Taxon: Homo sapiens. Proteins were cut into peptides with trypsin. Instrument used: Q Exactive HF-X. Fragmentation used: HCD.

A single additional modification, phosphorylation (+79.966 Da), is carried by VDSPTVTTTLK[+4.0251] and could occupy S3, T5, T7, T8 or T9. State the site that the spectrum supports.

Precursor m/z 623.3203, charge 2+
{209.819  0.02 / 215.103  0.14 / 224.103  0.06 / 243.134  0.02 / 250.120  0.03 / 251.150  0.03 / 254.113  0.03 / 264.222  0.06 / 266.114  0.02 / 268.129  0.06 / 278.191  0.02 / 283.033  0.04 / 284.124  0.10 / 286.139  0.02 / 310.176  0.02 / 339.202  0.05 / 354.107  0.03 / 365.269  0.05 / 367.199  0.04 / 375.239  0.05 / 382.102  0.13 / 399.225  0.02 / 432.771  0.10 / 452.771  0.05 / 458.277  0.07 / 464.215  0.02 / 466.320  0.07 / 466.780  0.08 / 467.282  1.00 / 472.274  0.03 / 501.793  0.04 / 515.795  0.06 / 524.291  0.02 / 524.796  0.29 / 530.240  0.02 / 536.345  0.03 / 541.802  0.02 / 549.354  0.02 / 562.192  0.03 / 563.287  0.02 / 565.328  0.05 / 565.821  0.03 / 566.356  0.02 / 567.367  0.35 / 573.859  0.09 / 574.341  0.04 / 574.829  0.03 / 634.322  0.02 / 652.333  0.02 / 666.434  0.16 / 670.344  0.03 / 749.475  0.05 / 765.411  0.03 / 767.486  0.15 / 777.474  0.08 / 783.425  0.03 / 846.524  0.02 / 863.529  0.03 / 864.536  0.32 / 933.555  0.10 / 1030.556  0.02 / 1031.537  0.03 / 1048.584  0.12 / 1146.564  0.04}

Site assignment: S3 (VDS[+79.9663]PTVTTTLK[+4.0251]). The signal assigned to b3 at 382.102, y7 at 767.486 and y8 at 864.536 is compatible with S3 and not with T5. Evidence: y5 at 567.367, y6 at 666.434 and y8 at 864.536. Fits S3. Does not fit T7. The assignment to S3 agrees with y5 at 567.367, y6 at 666.434 and y8 at 864.536, while the assignment to T8 does not.

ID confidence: 99%
Annotation: b2 (215.103), y2 (264.222), int(DS[+79.9663]) (283.033), b3-H3PO4 (284.124), a3 (354.107), y3 (365.269), y7-H2O(2+) (375.239), b3 (382.102), int(PTVT) (399.225), y8(2+) (432.771), y4 (466.320), y9-H3PO4(2+) (467.282), y10-H3PO4(2+) (524.796), y5-H2O (549.354), b5-H2O (562.192), y5 (567.367), y6 (666.434), y7-H2O (749.475), y7 (767.486), y8-H2O (846.524), y8 (864.536), y9-H3PO4 (933.555), y9 (1031.537), y10-H3PO4 (1048.584), y10 (1146.564)